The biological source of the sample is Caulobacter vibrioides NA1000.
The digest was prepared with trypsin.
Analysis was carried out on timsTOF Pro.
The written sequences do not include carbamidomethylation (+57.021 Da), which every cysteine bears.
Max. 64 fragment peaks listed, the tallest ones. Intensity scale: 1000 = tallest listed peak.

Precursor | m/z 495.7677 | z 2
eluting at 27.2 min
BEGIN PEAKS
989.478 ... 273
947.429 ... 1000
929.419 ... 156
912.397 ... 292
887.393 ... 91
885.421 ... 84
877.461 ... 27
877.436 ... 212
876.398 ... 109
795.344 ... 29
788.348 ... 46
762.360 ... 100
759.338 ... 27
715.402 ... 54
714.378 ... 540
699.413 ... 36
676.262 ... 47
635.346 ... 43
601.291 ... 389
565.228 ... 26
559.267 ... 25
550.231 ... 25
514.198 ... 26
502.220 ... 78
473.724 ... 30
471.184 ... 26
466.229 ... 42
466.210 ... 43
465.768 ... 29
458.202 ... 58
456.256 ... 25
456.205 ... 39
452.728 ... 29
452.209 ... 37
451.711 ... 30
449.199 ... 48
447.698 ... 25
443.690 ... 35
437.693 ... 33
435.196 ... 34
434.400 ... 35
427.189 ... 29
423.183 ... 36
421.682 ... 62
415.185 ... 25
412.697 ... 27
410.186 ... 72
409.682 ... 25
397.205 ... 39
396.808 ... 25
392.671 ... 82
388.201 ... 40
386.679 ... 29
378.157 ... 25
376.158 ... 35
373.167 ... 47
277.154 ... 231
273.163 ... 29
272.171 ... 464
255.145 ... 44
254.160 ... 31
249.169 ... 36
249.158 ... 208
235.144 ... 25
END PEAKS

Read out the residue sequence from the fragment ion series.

Neutral mass 989.521 Da (precursor m/z 495.7677, 2+).

y ions read from the C-terminal end; the starting point is water plus a proton (19.018):
y2 272.171: +253.153 = a mass that would fit P + R
y4 502.220: +230.049 = tentatively D + D
y5 601.291: +99.071 = V
y6 714.378: +113.087 = L/I
y7 877.436: +163.058 = Y
Step from the final y ion to the whole peptide (MH+): 113.09 = L/I

Partial sequence: LYLV[gap 230.049][gap 253.153]. Mass does not tell L from I, so L stands for either.

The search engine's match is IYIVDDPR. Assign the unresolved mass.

230.049 Da is DD, whose residues add up to 230.054.
253.153 Da is PR, whose residues add up to 253.154.
The whole peptide comes to 989.518 Da, against 989.521 measured.

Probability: 99%
Annotated peaks: 249.158 [a2], 254.160 [y2-H2O], 255.145 [y2-NH3], 272.171 [y2], 277.154 [b2], 502.220 [y4], 601.291 [y5], 714.378 [y6], 877.436 [y7]